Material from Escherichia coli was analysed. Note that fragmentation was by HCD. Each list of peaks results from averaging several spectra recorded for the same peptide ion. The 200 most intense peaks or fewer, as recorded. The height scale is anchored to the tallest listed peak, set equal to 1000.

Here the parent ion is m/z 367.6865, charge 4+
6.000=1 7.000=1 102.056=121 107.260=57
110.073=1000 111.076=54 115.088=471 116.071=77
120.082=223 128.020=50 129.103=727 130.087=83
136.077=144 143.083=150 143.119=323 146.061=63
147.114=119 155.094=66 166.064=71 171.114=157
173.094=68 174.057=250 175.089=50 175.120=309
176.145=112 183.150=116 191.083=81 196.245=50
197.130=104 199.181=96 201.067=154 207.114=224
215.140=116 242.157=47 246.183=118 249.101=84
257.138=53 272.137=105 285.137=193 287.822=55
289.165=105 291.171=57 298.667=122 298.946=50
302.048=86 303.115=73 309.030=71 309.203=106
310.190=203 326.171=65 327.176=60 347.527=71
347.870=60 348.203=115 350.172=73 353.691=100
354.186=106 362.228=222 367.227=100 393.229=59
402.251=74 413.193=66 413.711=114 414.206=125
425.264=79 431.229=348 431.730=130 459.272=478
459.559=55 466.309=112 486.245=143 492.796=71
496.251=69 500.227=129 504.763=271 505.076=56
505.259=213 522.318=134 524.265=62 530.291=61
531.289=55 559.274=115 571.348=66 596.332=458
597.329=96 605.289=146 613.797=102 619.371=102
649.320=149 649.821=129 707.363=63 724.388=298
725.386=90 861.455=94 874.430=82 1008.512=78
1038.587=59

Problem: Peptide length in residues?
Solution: It contains 12 residues.

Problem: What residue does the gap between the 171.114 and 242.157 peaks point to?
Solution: Observed 71.043, residue mass 71.037, matched to alanine (A).

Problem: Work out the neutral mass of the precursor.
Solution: Subtract 1.00728 from the m/z and multiply the result by 4: 1466.717 Da.

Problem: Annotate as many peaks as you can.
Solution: 175.120 (y1+ +R); 289.165 (y2+ +N); 402.251 (y3+ +L); 459.272 (y4+ +G); 596.332 (y5+ +H); 298.667 (y5++); 724.388 (y6+ +Q); 861.455 (y7+ +H); 431.229 (y7++); 287.822 (y7+++); 1008.512 (y8+ +F); 504.763 (y8++); 613.797 (y9++ +W(+31.99)); 649.320 (y10++ +A); 171.114 (b2+ +VA); 242.157 (b3+ +A); 272.137 (y2-NH3+); 707.363 (y6-NH3+); 354.186 (y6-NH3++); 496.251 (y8-NH3++); 605.289 (y9-NH3++); 143.119 (a2+); 115.088 (int AA-CO); 143.083 (int AA); 257.138 (int FH-CO); 285.137 (int FH); 413.193 (int FHQ); 110.073 (immonium H); 120.082 (immonium F); 111.076 (immonium H iso1); 431.730 (y7++ iso1); 505.259 (y8++ iso1); 597.329 (y5+ iso1); 649.821 (y10++ iso1); 725.386 (y6+ iso1)

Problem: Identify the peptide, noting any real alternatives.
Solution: VAAW(+31.99)FHQHGLNR
How sure: confident

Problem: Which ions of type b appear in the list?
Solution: b2 and b3.